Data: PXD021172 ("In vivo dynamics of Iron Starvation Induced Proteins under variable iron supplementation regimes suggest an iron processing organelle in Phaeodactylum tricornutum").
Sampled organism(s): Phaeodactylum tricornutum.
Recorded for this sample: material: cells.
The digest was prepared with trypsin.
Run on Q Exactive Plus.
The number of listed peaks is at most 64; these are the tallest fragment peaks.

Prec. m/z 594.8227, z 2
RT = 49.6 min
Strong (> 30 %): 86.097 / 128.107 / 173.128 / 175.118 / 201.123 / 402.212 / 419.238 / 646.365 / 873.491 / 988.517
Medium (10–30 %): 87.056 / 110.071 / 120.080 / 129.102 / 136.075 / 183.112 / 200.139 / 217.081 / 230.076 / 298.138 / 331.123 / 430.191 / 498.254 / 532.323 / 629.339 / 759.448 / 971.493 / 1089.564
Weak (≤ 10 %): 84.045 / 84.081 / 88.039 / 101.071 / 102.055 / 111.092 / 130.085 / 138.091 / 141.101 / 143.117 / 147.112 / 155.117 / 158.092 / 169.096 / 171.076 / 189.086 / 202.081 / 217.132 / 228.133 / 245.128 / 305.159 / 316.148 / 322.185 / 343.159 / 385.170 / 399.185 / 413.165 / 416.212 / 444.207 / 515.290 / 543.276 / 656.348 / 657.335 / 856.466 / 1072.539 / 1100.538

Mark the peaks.
y1 (175.118) | y2 (322.185) | y3 (419.238) | y4 (532.323) | y5 (646.365) | y6 (759.448) | y7 (873.491) | y8 (988.517) | y9 (1089.564) | b2 (201.123) | b3 (316.148) | b4 (430.191) | b5 (543.276) | y1-NH3 (158.092) | y2-NH3 (305.159) | y3-NH3 (402.212) | y4-NH3 (515.290) | y5-NH3 (629.339) | y7-NH3 (856.466) | y8-NH3 (971.493) | y9-NH3 (1072.539) | b2-H2O (183.112) | b3-H2O (298.138) | b4-NH3 (413.165) | a2 (173.128) | internal TD-CO (189.086) | internal NI-CO (200.139) | internal DN-CO (202.081) | internal TD (217.081) | internal PF-CO (217.132) | internal NI (228.133) | internal DN (230.076) | internal PF (245.128) | internal TDN (331.123) | internal DNI (343.159) | internal TDNI (444.207) | imm. L/I (86.097) | imm. N (87.056) | imm. D (88.039) | imm. F (120.080)

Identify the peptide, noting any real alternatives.
VTDNINLPFR
Match probability: 0.99

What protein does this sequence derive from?
MHD domain-containing protein (AP2mu, B7FSB1), residues 271 to 280.

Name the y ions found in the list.
y1, y2, y3, y4, y5, y6, y7, y8 and y9.

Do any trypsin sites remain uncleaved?
The peptide contains none.

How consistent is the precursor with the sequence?
m/z (calc) = 594.8222; error = +0.8 ppm.